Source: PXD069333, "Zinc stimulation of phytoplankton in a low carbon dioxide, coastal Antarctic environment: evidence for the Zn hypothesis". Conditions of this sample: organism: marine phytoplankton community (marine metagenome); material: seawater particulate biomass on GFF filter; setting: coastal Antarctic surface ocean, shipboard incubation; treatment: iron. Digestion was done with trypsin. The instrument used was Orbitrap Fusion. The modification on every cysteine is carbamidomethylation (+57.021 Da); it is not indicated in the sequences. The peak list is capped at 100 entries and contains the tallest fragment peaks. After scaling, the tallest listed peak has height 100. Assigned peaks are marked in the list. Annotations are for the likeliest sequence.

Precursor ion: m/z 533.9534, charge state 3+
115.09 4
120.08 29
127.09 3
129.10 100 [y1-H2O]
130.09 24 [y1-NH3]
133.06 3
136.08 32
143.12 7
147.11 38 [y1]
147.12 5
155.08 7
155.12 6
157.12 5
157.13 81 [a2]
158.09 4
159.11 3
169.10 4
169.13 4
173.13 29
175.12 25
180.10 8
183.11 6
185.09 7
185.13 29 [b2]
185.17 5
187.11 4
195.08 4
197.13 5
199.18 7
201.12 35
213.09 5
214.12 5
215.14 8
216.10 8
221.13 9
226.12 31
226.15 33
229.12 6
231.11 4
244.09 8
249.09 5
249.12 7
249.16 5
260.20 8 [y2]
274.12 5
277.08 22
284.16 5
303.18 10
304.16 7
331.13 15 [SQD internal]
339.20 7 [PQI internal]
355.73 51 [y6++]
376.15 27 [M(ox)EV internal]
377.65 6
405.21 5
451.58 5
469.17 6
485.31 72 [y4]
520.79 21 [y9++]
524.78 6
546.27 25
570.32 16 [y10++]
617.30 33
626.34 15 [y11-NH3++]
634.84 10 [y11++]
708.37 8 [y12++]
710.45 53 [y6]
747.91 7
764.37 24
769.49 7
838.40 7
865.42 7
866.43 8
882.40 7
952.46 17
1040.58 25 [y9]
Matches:
* ALM(ox)EVSQDPKPQIK, 99%
Modified residues: oxidation on M3; Formula: C69H118N18O23S; Theoretical neutral mass: 1598.8338 Da; Mass error: +2.9 ppm; Bonds covered: 8 of 13; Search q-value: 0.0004